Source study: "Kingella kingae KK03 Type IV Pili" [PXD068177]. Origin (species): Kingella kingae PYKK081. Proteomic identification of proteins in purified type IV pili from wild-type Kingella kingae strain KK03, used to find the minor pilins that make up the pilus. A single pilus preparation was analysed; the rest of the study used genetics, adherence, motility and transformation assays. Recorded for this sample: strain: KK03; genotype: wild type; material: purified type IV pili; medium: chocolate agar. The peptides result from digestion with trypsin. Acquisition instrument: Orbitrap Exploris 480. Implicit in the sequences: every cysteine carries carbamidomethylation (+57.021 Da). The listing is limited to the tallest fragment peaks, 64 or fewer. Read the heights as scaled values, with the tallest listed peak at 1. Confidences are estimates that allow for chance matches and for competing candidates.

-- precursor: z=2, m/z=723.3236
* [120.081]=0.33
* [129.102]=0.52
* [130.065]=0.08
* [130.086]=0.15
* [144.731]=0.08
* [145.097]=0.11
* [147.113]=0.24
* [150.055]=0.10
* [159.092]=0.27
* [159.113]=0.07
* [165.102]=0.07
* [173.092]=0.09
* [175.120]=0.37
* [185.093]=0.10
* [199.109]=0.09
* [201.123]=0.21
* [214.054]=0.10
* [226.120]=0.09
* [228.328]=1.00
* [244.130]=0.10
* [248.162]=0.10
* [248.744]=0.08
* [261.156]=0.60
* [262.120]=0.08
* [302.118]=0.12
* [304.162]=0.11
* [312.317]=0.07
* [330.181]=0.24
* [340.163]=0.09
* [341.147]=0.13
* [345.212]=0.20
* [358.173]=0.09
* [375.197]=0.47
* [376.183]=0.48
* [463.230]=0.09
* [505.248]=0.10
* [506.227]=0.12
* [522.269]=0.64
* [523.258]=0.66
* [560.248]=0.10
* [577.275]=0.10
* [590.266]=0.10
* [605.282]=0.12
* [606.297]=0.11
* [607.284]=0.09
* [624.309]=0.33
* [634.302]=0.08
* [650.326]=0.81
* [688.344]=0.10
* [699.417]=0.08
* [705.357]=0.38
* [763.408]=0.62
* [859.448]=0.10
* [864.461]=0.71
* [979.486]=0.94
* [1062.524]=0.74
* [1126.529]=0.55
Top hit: ATM(+15.99)M(+15.99)DTIQFAER, 0.99
Chemical formula: C59H96N16O22S2; Monoisotopic mass: 1444.6327 Da; Mass error: -0.0 ppm; Intensity explained: 46%; Precursor neutral mass: 1444.633 Da; Residues the ladder does not order: A1-T2
Fragment ions:
y1 175.120
y2 304.162
y3 375.197
y4 522.269
y5 650.326
y6 763.408
y7 864.461
y8 979.486
y9 1126.529
b2 173.092
y3-NH3 358.173
y4-NH3 505.248
y9-CH4SO 1062.524
b3-H2O 302.118
a2 145.097
immonium F 120.081